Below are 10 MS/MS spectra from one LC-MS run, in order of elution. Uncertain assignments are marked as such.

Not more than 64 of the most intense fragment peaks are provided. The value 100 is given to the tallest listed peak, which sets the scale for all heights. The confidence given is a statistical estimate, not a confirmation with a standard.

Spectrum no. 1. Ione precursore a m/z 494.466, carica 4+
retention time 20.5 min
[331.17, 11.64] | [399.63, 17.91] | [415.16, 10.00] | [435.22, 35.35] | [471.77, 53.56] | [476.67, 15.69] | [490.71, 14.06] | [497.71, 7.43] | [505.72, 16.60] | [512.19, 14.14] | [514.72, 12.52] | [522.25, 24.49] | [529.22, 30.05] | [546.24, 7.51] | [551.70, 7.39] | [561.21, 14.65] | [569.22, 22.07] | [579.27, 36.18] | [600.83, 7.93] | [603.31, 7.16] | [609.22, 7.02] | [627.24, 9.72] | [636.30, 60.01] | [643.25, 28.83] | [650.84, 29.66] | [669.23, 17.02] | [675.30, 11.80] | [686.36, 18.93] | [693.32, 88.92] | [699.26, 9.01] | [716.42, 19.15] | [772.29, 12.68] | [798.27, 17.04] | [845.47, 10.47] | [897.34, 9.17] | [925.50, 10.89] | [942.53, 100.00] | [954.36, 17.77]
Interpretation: MVGENNEVTANVGGGSSSNK plus an aluminium ion in place of three protons (+23.958 Da), site not determined [40%]; none of these [60%]
Precursor neutral mass: 1973.835 Da
Peak annotations: 693.32 is y8, 636.30 is y7, 579.27 is y6, 435.22 is y4, 522.25 is y5, 798.27 is b7, 669.23 is b6, 675.30 is y8-18, 331.17 is y3-17, 897.34 is b8

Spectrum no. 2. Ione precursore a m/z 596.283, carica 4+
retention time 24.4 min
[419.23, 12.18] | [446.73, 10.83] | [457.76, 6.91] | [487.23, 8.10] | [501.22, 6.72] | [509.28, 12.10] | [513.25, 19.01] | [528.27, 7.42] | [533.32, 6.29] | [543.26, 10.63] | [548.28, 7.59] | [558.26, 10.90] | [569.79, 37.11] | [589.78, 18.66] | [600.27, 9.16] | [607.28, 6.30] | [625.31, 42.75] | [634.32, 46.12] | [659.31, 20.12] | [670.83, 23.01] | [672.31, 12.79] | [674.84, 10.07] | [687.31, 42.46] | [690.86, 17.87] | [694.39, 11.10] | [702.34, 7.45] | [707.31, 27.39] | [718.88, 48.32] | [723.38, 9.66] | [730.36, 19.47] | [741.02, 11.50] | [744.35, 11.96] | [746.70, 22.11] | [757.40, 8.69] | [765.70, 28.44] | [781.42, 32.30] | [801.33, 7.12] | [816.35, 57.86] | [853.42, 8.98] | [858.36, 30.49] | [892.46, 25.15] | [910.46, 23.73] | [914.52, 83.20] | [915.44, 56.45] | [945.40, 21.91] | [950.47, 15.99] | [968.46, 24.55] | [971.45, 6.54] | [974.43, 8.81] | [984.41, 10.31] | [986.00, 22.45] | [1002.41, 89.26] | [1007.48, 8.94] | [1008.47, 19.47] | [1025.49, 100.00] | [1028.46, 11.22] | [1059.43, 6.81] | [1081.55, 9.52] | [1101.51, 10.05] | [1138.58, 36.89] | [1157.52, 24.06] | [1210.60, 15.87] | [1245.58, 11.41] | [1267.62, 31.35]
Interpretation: SGGERAEEEGIEIDESK(+57.02)FTNK [70%]; none of these [30%]
Precursor neutral mass: 2381.103 Da
Peak annotations: 1025.49 is y8, 1002.41 is b10, 816.35 is b8, 634.32 is y10^2, 625.31 is y10-18^2, 687.31 is b7, 569.79 is y9^2, 1138.58 is y9, 781.42 is y6, 1267.62 is y10, 765.70 is y20^3, 892.46 is y7-18, 910.46 is y7, 746.70 is y19^3, 945.40 is b9, 659.31 is a7, 1008.47 is y8-17, 513.25 is y8^2, 690.86 is y11^2, 509.28 is y4, 694.39 is y5, 558.26 is b6, 446.73 is y7-18^2, 984.41 is b10-18, 1007.48 is y8-18, 974.43 is a10, 487.23 is b5

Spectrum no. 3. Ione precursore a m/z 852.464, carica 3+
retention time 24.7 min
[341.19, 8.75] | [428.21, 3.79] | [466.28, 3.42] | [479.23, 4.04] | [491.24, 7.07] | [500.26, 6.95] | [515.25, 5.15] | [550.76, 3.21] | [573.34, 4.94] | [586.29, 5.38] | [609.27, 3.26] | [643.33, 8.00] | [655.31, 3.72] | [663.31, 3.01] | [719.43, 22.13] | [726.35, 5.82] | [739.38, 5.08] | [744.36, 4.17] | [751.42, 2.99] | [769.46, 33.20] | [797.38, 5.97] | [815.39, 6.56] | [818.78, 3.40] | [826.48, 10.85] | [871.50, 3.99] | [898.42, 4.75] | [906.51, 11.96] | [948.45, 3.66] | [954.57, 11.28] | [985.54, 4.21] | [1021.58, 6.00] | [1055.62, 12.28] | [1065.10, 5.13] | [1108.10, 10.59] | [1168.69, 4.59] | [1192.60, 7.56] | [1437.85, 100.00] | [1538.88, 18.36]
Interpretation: TPAASSASAATTTPATLTK(+57.02)PVGVNVGK [75%]; none of these [25%]
Precursor neutral mass: 2554.370 Da
Peak annotations: 1437.85 is y14, 769.46 is y8, 719.43 is y14^2, 1538.88 is y15, 1055.62 is y10, 906.51 is y18^2, 954.57 is y9, 1108.10 is y23^2, 815.39 is b10, 797.38 is b10-18, 726.35 is b9-18, 586.29 is b7, 515.25 is b6, 573.34 is y6, 898.42 is b11-18, 1168.69 is y11, 985.54 is y20^2, 744.36 is b9, 428.21 is b5, 655.31 is b8-18, 818.78 is y26^3

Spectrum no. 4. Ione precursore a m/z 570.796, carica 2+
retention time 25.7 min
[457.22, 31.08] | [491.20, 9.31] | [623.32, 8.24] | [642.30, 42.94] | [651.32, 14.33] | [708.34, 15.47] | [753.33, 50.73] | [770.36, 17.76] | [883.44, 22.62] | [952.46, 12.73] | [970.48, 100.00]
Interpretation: AVSLQGQHGPF [99%]
Precursor neutral mass: 1139.577 Da | Order taken from the database: A1-V2, G6-Q7, H8-F11
Peak annotations: 970.48 is y9, 753.33 is y7-17, 642.30 is y6, 457.22 is y4, 883.44 is y8, 770.36 is y7, 952.46 is y9-18

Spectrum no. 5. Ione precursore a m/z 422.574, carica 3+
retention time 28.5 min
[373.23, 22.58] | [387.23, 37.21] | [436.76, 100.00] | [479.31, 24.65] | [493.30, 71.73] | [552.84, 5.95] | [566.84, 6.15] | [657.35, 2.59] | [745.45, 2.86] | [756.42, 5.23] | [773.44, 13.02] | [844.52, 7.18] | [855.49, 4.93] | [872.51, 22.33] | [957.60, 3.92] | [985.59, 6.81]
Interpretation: RRPYTVVLFD [80%]; none of these [20%]
Precursor neutral mass: 1264.700 Da
Peak annotations: 436.76 is b7^2, 493.30 is b8^2, 387.23 is b6^2, 872.51 is b7, 773.44 is b6, 844.52 is a7, 985.59 is b8, 566.84 is b9^2, 756.42 is b6-17, 855.49 is b7-17, 957.60 is a8, 745.45 is a6, 657.35 is b5-17

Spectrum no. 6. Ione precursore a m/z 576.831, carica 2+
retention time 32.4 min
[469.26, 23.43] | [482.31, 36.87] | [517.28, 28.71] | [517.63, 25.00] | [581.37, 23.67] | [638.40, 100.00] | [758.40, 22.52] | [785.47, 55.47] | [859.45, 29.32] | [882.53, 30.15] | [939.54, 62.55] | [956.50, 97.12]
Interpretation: VNGPFGVIRPP [99%]
Organism: Arabidopsis thaliana | Precursor neutral mass: 1151.647 Da | Order taken from the database: V1-N2, I8-P11
Peak annotations: 638.40 is y6, 939.54 is y9, 785.47 is y7, 482.31 is y4, 882.53 is y8, 581.37 is y5

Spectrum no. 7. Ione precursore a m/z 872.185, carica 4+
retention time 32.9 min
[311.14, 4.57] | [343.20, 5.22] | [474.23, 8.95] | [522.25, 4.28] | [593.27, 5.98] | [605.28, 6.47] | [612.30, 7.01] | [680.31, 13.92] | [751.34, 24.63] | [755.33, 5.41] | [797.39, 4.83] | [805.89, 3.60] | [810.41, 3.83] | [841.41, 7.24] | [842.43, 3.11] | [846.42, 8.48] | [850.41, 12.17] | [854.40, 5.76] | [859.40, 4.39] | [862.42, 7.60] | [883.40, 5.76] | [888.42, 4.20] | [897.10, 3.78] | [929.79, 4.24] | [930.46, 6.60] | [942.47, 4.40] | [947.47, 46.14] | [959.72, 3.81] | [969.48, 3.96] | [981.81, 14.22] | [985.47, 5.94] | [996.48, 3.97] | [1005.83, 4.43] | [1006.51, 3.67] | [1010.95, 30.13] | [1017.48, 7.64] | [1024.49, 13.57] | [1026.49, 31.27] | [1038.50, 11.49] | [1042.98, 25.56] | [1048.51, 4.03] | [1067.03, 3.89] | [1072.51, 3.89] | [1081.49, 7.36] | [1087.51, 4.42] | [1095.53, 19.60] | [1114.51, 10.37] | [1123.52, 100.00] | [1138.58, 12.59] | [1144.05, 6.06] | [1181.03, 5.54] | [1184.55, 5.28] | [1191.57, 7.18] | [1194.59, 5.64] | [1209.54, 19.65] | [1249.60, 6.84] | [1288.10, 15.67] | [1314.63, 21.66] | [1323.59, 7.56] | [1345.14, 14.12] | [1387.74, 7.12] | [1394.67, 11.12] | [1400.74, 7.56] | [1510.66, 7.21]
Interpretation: ITEQAGVVLTLDPKPIEGDWNGAGC(+71.04)HTNYSTK [40%]; none of these [60%]
Precursor neutral mass: 3484.711 Da
Peak annotations: 1123.52 is y20^2, 1010.95 is y18^2, 1209.54 is y11, 1288.10 is y23^2, 981.81 is y27^3, 850.41 is y7, 1114.51 is y20-18^2, 1323.59 is y12, 1081.49 is y9, 612.30 is y5, 605.28 is y11^2, 1181.03 is y21^2, 755.33 is y13^2, 929.79 is y25^3

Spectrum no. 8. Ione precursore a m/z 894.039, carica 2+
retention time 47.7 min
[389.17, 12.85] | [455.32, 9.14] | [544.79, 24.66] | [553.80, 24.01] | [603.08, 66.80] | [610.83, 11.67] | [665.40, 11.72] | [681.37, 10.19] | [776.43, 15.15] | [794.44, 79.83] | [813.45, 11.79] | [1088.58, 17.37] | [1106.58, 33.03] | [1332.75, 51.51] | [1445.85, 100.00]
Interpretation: IHSITLEPNTILLPLL [90%]
Precursor neutral mass: 1786.063 Da | Order taken from the database: I1-L6, P8-T10, P14-L16
Peak annotations: 1445.85 is b13, 794.44 is b7, 1332.75 is b12, 1106.58 is b10, 544.79 is b10-18^2, 553.80 is b10^2, 1088.58 is b10-18, 776.43 is b7-18, 665.40 is b6, 455.32 is y4

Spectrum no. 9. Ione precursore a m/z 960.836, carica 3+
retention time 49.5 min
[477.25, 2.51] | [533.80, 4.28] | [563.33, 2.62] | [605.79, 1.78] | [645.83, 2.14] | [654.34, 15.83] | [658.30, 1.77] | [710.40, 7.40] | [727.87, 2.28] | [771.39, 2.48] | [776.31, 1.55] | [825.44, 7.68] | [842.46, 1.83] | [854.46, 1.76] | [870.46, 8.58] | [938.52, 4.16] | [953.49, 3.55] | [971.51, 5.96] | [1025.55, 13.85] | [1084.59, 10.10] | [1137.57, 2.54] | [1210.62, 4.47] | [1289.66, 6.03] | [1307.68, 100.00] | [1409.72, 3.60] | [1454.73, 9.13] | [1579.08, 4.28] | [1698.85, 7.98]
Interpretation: (+57.02)-IKDEDIVTLVDQFPGQSIDFFGALR [40%]; IK(+57.02)DEDIVTLVDQFPGQSIDFFGALR [15%]; IKDE(+57.02)DIVTLVDQFPGQSIDFFGALR [5%]; none of these [40%]
Precursor neutral mass: 2879.486 Da
Peak annotations, assuming the first: 1307.68 is y12, 654.34 is y12^2, 1025.55 is y9, 1084.59 is b9, 1454.73 is y13, 870.46 is b7, 825.44 is y7, 710.40 is y6, 1289.66 is y12-18, 971.51 is b8, 1210.62 is y11, 533.80 is b9-18^2, 938.52 is y8, 1409.72 is b12-17, 953.49 is b8-18, 563.33 is y5, 477.25 is b8-18^2, 771.39 is b6, 727.87 is y13^2, 645.83 is y12-17^2, 842.46 is a7, 658.30 is b5

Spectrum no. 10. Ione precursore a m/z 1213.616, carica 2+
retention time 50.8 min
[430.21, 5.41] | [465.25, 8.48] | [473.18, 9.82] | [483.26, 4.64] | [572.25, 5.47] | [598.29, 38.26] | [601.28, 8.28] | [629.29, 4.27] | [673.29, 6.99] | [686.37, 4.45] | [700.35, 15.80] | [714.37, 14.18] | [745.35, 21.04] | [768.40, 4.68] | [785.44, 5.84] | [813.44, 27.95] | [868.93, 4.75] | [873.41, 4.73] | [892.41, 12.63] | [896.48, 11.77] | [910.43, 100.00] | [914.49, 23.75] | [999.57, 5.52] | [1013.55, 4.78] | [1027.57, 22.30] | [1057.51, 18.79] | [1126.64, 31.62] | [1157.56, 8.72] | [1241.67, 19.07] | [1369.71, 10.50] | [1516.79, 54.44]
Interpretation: IKDEDIVTLVDQFPGQSIDFF [90%]
Precursor neutral mass: 2425.217 Da | Order taken from the database: I1-D5, P14-F21
Peak annotations: 910.43 is y8, 1516.79 is b13, 1126.64 is b10, 813.44 is b7, 914.49 is b8, 1027.57 is b9, 1241.67 is b11, 1057.51 is y9, 714.37 is b6, 896.48 is b8-18, 601.28 is b5, 785.44 is a7, 483.26 is PGQSI internal, 686.37 is a6

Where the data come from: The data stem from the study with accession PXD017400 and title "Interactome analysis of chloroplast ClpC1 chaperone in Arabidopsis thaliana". The sample was obtained from Arabidopsis thaliana. Conditions of this sample: material: rosette leaf, StrepTactin affinity eluate. Enzymatic digestion was performed using trypsin. For these measurements the instrument was Q Exactive.